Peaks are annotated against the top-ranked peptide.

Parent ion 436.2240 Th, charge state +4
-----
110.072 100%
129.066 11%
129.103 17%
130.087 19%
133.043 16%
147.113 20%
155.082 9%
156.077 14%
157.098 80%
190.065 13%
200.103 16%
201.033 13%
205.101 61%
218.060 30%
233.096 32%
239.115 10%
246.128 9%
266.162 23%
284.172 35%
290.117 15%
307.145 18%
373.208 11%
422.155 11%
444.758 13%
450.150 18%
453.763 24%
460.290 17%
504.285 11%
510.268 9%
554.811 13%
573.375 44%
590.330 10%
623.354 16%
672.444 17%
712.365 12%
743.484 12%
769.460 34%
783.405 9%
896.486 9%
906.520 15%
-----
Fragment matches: 147.113 (y1); 284.172 (y2); 769.460 (y6); 906.520 (y7); 453.763 (y7(2+)); 504.285 (y8(2+)); 554.811 (y9(2+)); 590.330 (y10(2+)); 233.096 (b2); 290.117 (b3); 450.150 (b4); 129.103 (y1-H2O); 130.087 (y1-NH3); 266.162 (y2-H2O); 444.758 (y7-H2O(2+)); 205.101 (a2); 422.155 (a4); 190.065 (internal-GC[+57.0215]-CO); 218.060 (internal-GC[+57.0215]); 239.115 (internal-TH); 373.208 (internal-SK[+86.0368]A); 510.268 (internal-HSK[+86.0368]A); 110.072 (imm. H); 133.043 (imm. C(cam))
Assignment: TMGC[+57.0215]LATTHSK[+86.0368]AIHK
Reliability: 80%
Next best: none of these [20%]
Observed mass: 1740.867 Da

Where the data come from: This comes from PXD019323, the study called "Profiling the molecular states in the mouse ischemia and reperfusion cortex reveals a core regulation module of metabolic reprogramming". The sample material stems from Mus musculus. Protease: trypsin. Precursors were fragmented using HCD; instrument: Q Exactive Plus.